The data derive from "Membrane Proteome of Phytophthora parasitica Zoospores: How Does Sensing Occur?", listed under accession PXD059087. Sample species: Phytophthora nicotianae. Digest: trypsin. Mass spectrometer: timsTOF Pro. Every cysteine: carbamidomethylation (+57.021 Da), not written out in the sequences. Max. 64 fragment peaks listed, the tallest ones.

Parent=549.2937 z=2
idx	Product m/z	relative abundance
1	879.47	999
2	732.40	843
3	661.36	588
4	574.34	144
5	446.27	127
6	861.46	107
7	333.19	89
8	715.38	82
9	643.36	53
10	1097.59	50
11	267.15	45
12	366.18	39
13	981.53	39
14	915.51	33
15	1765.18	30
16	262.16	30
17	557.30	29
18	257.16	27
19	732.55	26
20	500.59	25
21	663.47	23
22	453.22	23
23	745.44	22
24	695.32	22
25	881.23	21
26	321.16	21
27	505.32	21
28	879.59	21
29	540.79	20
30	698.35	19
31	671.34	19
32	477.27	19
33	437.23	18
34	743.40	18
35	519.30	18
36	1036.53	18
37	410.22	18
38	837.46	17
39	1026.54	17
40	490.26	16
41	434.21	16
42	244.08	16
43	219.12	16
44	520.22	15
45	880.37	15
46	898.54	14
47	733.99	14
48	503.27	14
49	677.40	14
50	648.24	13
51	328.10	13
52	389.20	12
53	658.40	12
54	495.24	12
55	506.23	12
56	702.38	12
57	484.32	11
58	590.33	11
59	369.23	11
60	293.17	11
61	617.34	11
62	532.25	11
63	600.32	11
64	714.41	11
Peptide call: AFFASQLASR (confidence 99%)
Formula: C50H76N14O14
Error: +5.7 ppm
Matched intensity: 77%
Cleavages seen: 8 of 9
Precursor neutral mass: 1096.573 Da
Residues whose order the peaks leave open: S9-R10
Labelled peaks: {"b2+": 219.12, "y2+": 262.16, "y3+": 333.19, "b3+": 366.18, "FASQ internal": 434.21, "y4+": 446.27, "y5-NH3+": 557.30, "y5+": 574.34, "y6-H2O+": 643.36, "y6+": 661.36, "y7-NH3+": 715.38, "y7+": 732.40, "y8-H2O+": 861.46, "y8+": 879.47, "y9+": 1026.54}